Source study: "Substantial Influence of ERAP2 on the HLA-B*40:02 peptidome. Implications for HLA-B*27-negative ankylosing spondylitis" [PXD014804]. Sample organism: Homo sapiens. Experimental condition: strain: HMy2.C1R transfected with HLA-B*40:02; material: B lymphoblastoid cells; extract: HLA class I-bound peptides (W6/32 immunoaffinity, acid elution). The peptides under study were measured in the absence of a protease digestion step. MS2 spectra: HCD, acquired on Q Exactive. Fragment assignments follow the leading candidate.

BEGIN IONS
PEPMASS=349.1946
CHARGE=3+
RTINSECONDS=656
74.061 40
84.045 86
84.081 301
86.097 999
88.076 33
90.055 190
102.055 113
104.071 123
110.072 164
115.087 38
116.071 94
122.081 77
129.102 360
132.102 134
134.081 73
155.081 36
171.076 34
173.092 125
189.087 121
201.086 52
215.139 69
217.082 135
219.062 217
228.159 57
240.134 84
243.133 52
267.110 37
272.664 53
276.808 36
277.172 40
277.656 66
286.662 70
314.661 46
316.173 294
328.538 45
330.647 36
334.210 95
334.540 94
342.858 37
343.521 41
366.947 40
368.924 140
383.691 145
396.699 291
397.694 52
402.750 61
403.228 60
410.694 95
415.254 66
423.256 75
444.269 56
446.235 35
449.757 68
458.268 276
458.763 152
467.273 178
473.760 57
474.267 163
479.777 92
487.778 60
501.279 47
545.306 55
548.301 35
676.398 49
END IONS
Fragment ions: 84.05 is immonium E-H2O; 84.08 is immonium K-NH3; 102.06 is immonium E; 189.09 is a2; 217.08 is b2; 277.17 is y7+++; 277.66 is b5-H2O++; 286.66 is b5++; 343.52 is parent-NH3+++; 403.23 is y3; 415.25 is y7++; 474.27 is y4; 479.78 is y8++; 501.28 is b4; 545.31 is y5
ID: SERKAAERV (confidence 90%)
Elemental formula: C42H76N16O15
Monoisotopic mass: 1044.5676 Da
Explained intensity: 20%
Bonds covered: 5 of 8
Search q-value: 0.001
Protein: NAD-dependent protein deacetylase sirtuin-7 (SIRT7, Q9NRC8)
Location: 9-17
Organism: Homo sapiens
Order not shown by the fragments: R3-K4, E7-V9